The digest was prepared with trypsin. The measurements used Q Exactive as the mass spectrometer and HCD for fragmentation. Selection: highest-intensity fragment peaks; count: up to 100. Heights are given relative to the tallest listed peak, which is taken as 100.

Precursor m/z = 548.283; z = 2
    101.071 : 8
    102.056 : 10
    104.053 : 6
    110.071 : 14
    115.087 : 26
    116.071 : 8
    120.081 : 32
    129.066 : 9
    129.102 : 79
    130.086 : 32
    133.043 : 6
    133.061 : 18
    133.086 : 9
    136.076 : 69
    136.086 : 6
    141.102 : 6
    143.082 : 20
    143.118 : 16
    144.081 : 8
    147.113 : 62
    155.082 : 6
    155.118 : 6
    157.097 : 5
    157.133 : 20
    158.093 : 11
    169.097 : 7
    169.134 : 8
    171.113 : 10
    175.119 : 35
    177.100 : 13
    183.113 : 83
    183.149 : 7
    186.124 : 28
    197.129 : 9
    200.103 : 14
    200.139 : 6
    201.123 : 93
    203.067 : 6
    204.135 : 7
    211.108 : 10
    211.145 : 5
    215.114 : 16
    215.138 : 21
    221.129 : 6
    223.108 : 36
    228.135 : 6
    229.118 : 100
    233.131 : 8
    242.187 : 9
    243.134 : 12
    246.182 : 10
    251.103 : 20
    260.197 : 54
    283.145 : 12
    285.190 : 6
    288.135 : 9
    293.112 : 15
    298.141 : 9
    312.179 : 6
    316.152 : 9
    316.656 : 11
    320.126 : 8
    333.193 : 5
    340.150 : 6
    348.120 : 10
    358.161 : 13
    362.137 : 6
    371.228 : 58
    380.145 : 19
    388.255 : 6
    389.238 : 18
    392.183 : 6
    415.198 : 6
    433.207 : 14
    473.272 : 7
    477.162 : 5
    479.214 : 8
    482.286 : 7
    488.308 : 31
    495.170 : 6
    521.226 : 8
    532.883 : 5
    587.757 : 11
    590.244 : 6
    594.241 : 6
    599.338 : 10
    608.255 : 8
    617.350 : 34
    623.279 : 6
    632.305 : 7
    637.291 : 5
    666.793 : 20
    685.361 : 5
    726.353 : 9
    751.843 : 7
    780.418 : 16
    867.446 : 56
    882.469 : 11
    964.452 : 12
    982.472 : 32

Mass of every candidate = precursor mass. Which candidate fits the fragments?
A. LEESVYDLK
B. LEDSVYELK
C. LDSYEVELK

The answer is C, LDSYEVELK. Count the b and y ions that match: 4 for A, 6 for B and 12 for C.

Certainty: 0.99
Assigned peaks: imm. E 102.056, y_1-H2O 129.102, y_1-NH3 130.086, imm. Y 136.076, y_1 147.113, a_2 201.123, int(DS) 203.067, b_2-H2O 211.108, int(EL-CO) 215.138, int(SY-CO) 223.108, b_2 229.118, y_2-H2O 242.187, int(EL) 243.134, int(SY) 251.103, y_2 260.197, int(YE) 293.112, b_3-H2O 298.141, b_3 316.152, int(EVE-H2O) 340.150, int(EVE) 358.161, int(SYE-H2O) 362.137, y_3-H2O 371.228, int(SYE) 380.145, y_3 389.238, int(YEV) 392.183, b_4 479.214, y_4 488.308, int(DSYE) 495.170, int(YEVE) 521.226, b_5-H2O 590.244, y_5-H2O 599.338, b_5 608.255, y_5 617.350, y_6 780.418, y_7 867.446, y_8 982.472